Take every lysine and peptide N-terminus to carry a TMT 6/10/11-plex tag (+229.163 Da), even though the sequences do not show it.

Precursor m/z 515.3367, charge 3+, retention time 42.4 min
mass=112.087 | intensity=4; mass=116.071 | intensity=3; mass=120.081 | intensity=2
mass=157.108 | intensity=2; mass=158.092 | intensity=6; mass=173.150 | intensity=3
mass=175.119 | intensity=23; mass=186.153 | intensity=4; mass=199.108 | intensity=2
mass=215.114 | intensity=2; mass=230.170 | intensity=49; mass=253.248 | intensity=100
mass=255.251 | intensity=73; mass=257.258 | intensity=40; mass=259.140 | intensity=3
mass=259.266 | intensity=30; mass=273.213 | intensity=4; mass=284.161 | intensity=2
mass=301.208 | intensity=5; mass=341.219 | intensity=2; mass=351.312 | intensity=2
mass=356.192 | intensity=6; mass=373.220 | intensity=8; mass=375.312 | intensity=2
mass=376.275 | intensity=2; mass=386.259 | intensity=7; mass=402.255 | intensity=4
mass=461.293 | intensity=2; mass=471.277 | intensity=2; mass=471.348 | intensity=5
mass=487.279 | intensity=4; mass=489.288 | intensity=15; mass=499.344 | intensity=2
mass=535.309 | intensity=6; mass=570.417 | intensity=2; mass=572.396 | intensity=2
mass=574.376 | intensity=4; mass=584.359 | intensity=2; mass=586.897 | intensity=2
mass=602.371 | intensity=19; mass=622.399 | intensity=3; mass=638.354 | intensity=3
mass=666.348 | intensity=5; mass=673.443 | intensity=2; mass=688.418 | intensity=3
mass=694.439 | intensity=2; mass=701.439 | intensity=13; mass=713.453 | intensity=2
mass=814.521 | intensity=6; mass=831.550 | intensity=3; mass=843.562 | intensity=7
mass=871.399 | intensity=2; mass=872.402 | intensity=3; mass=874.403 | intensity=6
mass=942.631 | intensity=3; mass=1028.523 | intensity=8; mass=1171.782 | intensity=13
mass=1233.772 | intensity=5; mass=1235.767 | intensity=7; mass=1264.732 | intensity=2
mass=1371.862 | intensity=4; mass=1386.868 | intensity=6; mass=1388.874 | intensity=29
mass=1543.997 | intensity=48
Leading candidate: ATSLVLKPTR (prob. 0.99)
PTMs: only the fixed ones | Calculated monoisotopic mass: 1542.9863 Da | Cleavages seen: 8 of 9 | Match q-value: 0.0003 | From protein: Probable glucan 1,3-alpha-glucosidase (KIW84_051910, A0A9D5AGN1) | Position in protein: 226-235 | Species: Pisum sativum | Precursor neutral mass: 1542.988 Da
Fragment annotation: imm. R-17 = 112.087; y(1)-18 = 157.108; y(1)-17 = 158.092; y(1) = 175.119; whole tag = 230.170; y(2)-17 = 259.140; a(1) = 273.213; b(1) = 301.208; y(3)-17 = 356.192; y(3) = 373.220; b(2) = 402.255; a(3) = 461.293; b(3)-18 = 471.277; b(3) = 489.288; int. VLK = 570.417; a(4) = 574.376; b(4)-18 = 584.359; b(4) = 602.371; y(9)(2+) = 622.399; a(5) = 673.443; b(5) = 701.439; y(4)-17 = 713.453; b(6) = 814.521; y(5) = 843.562; y(6) = 942.631; b(7) = 1171.782; parent = 1543.997

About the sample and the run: Organism(s): Lathyrus oleraceus subsp. oleraceus. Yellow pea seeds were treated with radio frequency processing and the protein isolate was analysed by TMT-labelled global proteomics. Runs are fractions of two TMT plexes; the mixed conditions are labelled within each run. Sample details: material: seed protein isolate. Protein cleavage by trypsin. Spectra were acquired on Q Exactive.